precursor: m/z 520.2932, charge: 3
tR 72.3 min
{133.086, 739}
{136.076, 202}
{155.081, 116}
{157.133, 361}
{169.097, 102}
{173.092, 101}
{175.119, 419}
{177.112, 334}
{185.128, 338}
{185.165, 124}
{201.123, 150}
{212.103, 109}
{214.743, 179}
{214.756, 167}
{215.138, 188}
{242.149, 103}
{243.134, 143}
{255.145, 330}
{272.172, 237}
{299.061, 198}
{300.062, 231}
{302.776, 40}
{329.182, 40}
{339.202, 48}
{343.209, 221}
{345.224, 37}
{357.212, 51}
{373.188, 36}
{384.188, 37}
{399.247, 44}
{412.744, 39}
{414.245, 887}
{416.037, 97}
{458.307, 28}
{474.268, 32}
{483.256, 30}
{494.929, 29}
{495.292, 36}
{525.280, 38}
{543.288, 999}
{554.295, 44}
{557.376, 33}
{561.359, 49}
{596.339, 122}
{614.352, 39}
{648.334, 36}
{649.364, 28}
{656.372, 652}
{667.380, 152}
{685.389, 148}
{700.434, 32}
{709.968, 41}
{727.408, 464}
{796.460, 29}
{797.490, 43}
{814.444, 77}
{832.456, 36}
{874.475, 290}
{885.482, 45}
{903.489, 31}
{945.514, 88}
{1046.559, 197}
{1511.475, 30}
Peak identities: 175.119 y1, 272.172 y2, 343.209 y3, 414.245 y4, 543.288 y5, 656.372 y6, 727.408 y7, 874.475 y8, 945.514 y9, 1046.559 y10, 185.128 b2, 357.212 b4, 614.352 b7, 685.389 b8, 832.456 b9, 903.489 b10, 255.145 y2-NH3, 525.280 y5-H2O, 339.202 b4-H2O, 495.292 b6-H2O, 596.339 b7-H2O, 667.380 b8-H2O, 814.444 b9-H2O, 885.482 b10-H2O, 157.133 a2, 155.081 AT-H2O internal, 169.097 AP internal, 173.092 AT internal, 201.123 VT internal, 215.138 LE-CO internal, 243.134 LE internal, 329.182 ATGV internal
Shortlist:
1. LAATGVTAFALEAAPR	99%
Elemental formula: C70H115N19O21
Theoretical neutral mass: 1557.8515 Da
Error: +4.0 ppm
Cleavages seen: 12 of 15
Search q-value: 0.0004
Precursor neutral mass: 1557.858 Da
Residues the ladder does not order: L1-A2, A3-T4, G5-V6

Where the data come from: The protease used was trypsin. The experiment used Q Exactive as its mass spectrometer.